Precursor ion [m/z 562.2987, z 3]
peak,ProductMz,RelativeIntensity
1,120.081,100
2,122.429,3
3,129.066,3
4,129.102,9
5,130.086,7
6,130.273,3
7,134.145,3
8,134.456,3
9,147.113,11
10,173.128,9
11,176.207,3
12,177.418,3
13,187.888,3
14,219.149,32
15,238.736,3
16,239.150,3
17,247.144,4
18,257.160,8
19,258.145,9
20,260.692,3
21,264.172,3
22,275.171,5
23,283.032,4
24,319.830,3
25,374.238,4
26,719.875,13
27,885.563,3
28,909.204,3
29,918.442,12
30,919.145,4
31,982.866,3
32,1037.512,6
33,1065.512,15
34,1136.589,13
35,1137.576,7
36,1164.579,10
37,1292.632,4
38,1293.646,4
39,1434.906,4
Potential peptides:
  FVSINDRFNAFVQK | good, 90%
Chemical formula: C78H117N21O21
Share of listed intensity explained: 67%
Cleavages seen: 5 of 13
Organism: Sparus aurata
Precursor neutral mass: 1683.874 Da
Order not shown by the fragments: F1-V2, S3-A10
Fragment annotation:
m/z 120.081: F immonium
m/z 129.102: y1-H2O
m/z 130.086: y1-NH3
m/z 147.113: y1
m/z 219.149: a2
m/z 247.144: b2
m/z 257.160: y2-H2O
m/z 258.145: y2-NH3
m/z 275.171: y2
m/z 374.238: y3
m/z 719.875: y12 2+
m/z 1136.589: a10
m/z 1164.579: b10
m/z 1293.646: b11-H2O

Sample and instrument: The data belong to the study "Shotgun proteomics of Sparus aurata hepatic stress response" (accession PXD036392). Sampled organism(s): Sparus aurata. Conditions of this sample: material: liver; trial: overcrowding; time: 54 days. Cleavage enzyme: trypsin. The experiment used Q Exactive as its mass spectrometer.